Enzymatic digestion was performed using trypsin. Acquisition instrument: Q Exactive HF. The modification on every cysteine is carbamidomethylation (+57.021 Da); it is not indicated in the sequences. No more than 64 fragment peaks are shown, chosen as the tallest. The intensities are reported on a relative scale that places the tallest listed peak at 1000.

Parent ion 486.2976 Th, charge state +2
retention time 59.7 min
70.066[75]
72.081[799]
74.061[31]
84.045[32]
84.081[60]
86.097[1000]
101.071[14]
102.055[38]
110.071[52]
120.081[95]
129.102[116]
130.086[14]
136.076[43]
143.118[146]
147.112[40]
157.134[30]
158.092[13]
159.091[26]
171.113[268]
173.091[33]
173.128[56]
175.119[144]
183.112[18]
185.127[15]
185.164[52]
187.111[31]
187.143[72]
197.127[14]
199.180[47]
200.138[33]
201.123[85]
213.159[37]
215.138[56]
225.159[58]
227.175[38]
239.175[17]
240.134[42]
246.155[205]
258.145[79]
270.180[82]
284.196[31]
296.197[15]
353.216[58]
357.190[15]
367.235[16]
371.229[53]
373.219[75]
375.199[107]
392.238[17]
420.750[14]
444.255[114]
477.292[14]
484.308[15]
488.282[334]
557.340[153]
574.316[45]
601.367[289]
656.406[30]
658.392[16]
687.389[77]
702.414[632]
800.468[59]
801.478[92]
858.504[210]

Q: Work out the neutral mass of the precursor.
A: 970.581 Da = 2 × (m/z − 1.00728).

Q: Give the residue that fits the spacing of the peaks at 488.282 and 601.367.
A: Between the peaks lies a gap of 113.085, matching leucine or isoleucine (L/I), for which the residue mass is 113.084.

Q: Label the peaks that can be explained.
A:
immonium V 72.081
immonium T 74.061
immonium E-18 84.045
immonium L/I 86.097
immonium E 102.055
a2 143.118
y1-17 158.092
b2 171.113
internal-VT-28 173.128
y1 175.119
internal-VT-18 183.112
internal-TL-28 187.143
internal-TL-18 197.127
internal-LL-28 199.180
internal-VT 201.123
internal-TL 215.138
internal-LL 227.175
internal-GVT-18 240.134
y2 246.155
internal-GVT 258.145
b3 270.180
b4-18 353.216
y3-18 357.190
b4 371.229
y3 375.199
y7-18^2 392.238
y8-18^2 420.750
precursor-18^2 477.292
b5 484.308
y4 488.282
y5 601.367
y6 702.414
y7 801.478
y8 858.504

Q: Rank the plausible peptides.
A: LGVTLLEAR, probability 99%
Probably co-isolated: KQYPLGLVLAPTR [z=3] - y3 373.219, y4 444.255, y5 557.340, y6 656.406, b7 800.468